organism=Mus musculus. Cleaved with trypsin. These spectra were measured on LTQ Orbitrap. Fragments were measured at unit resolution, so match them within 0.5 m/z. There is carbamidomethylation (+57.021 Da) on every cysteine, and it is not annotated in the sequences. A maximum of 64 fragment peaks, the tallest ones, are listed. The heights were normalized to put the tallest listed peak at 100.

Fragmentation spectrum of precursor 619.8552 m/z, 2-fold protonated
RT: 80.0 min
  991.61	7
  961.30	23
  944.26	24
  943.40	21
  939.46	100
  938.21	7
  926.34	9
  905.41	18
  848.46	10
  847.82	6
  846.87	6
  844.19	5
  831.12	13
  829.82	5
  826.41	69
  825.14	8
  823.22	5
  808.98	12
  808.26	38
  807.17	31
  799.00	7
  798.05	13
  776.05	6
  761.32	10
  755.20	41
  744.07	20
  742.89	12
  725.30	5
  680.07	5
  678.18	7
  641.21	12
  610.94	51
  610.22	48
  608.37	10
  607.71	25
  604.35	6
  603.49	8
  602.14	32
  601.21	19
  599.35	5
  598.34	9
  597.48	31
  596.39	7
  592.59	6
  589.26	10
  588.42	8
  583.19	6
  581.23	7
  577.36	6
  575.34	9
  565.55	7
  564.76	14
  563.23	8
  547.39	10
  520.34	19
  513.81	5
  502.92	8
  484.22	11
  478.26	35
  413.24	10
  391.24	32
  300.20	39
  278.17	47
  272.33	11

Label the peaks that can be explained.
278.17 → y2 +PR(+6.02)
391.24 → y3 +L
478.26 → y4 +S
641.21 → y5 +Y
755.20 → y6 +N
826.41 → y7 +A
939.46 → y8 +I
563.23 → y9^2+ +W
300.20 → b2 +LW
413.24 → b3 +I
484.22 → b4 +A
598.34 → b5 +N
761.32 → b6 +Y
848.46 → b7 +S
581.23 → b5-NH3
943.40 → b8-H2O
610.94 → precursor-H2O^2+

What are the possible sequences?
LWIANYSLPR(+6.02) (0.99)

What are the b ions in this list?
b2, b3, b4, b5, b6 and b7.

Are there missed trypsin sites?
There are none.